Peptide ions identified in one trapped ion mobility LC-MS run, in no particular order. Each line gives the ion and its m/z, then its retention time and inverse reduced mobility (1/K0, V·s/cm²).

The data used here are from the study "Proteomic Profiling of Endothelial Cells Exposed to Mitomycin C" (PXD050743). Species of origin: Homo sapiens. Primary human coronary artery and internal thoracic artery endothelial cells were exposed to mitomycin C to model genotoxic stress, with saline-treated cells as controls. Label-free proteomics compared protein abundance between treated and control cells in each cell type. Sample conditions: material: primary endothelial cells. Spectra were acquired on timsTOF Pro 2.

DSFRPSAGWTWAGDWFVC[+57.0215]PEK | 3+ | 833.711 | 58.5 min | 0.989
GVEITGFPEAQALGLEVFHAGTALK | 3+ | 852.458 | 60.6 min | 1.086
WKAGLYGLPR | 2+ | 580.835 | 29.4 min | 0.946
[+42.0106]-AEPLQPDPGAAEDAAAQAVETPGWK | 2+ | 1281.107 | 50.7 min | 1.334
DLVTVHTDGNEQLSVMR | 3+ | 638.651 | 35.8 min | 0.835
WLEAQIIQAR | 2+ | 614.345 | 37.0 min | 0.931
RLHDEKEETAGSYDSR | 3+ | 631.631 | 6.4 min | 0.873
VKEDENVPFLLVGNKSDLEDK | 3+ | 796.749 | 39.2 min | 1.035
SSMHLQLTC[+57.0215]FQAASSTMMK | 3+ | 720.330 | 42.5 min | 0.905
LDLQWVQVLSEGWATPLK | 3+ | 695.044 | 62.9 min | 0.953
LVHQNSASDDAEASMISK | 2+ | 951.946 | 14.1 min | 1.174
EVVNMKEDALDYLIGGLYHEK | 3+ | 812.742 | 56.5 min | 1.074
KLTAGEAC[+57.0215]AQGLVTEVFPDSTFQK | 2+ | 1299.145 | 48.4 min | 1.351
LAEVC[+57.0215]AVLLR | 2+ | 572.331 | 39.7 min | 0.878
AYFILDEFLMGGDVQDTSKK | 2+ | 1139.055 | 60.5 min | 1.288
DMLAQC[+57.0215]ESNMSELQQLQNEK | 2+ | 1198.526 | 40.9 min | 1.276
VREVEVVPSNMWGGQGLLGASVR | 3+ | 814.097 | 50.7 min | 0.965
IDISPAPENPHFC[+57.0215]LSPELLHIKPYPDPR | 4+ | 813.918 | 51.5 min | 1.031
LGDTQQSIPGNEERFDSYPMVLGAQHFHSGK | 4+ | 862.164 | 37.7 min | 1.047
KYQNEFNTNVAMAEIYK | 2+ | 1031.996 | 35.6 min | 1.211
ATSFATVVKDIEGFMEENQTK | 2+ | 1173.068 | 61.5 min | 1.352
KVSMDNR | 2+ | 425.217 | 5.5 min | 0.775
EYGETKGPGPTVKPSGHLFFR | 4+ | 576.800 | 25.7 min | 0.851
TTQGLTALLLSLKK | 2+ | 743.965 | 52.5 min | 1.091
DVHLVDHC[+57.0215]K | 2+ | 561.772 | 8.6 min | 0.912
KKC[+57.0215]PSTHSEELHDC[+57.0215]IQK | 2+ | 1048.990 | 7.0 min | 1.178
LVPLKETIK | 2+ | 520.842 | 19.0 min | 0.885
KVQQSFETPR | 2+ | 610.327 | 10.2 min | 0.967
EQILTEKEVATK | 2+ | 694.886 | 14.4 min | 1.004
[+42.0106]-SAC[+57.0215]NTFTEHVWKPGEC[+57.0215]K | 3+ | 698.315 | 28.4 min | 0.931
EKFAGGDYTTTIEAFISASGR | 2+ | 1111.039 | 53.9 min | 1.255
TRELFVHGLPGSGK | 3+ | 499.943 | 22.0 min | 0.809
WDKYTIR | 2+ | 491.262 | 14.1 min | 0.852
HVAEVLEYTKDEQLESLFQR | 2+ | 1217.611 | 46.9 min | 1.395
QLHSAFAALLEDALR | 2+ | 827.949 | 58.8 min | 1.114
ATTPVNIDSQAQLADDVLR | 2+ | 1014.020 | 44.8 min | 1.194
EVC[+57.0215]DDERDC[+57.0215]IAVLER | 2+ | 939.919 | 25.5 min | 1.147
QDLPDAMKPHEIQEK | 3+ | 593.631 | 17.8 min | 0.893
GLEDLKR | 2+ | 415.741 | 10.5 min | 0.773
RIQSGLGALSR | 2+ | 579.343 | 16.1 min | 0.918
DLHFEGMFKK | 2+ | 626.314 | 28.4 min | 0.956
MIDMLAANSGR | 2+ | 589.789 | 27.7 min | 0.905
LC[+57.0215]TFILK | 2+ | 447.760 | 34.5 min | 0.827
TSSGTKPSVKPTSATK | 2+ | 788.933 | 6.2 min | 1.044
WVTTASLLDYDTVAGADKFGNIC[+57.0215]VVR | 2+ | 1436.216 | 56.5 min | 1.463
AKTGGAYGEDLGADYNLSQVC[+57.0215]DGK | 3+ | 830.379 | 28.8 min | 0.945
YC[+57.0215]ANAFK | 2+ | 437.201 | 11.1 min | 0.792
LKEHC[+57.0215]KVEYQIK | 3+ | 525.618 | 9.0 min | 0.810
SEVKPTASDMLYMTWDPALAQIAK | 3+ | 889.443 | 57.4 min | 0.997
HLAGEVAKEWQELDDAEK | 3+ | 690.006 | 34.3 min | 0.987